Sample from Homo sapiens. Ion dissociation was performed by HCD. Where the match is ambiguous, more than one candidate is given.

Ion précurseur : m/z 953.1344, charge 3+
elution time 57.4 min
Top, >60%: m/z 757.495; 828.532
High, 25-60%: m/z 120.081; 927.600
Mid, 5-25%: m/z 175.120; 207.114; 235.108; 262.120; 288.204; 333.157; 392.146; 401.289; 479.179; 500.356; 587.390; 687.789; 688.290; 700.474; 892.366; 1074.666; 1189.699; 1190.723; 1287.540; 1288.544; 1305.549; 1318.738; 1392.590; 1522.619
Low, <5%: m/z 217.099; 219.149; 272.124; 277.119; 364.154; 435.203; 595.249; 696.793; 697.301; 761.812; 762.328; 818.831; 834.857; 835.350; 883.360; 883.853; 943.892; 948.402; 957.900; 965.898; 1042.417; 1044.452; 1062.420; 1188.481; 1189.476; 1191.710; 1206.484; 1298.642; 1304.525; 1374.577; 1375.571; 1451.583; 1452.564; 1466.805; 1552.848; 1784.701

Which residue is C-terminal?
Arginine (R).

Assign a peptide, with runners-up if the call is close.
FNAFDTNHDGSVSFEDFVAGLSVILR
Estimated confidence: very strong, 99%
Not ruled out: none

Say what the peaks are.
imm(F) 120.08
y1 175.12
int SF-CO 207.11
int SF-H2O 217.10
int SF 235.11
b2 262.12
int FE 277.12
y2 288.20
b3 333.16
int FDT 364.15
int FED 392.15
y3 401.29
int SFED 479.18
y4 500.36
y5 587.39
b5 595.25
b13-H2O++ 687.79
b13-NH3++ 688.29
b13++ 696.79
b13++ 13C 697.30
y6 700.47
y7 757.50
b14-NH3++ 761.81
y8 828.53
b15++ 834.86
b16-H2O++ 883.36
b16-NH3++ 883.85
b16++ 892.37
y9 927.60
b17++ 965.90
b9 1062.42
y10 1074.67
b11-H2O 1188.48
b11-H2O 13C 1189.48
y11 1189.70
b11 1206.48
b12-H2O 1287.54
b12-H2O 13C 1288.54
y24++ 1298.64
b12 1305.55
y12 1318.74
b13-H2O 1374.58
b13-NH3 1375.57
b13 1392.59
b14-NH3 1522.62
y14 1552.85

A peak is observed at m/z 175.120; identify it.
At m/z 175.120: y1, corresponding to the last residue (R), charge 1+.

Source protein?
A-type potassium channel modulatory protein KCNIP2 (KCNIP2, Q9NS61), residues 149 to 174.

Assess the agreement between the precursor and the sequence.
Calculated m/z 953.1312 implies an error of +3.3 ppm.

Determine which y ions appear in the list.
y1, y2, y3, y4, y5, y6, y7, y8, y9, y10, y11, y12, y14 and y24.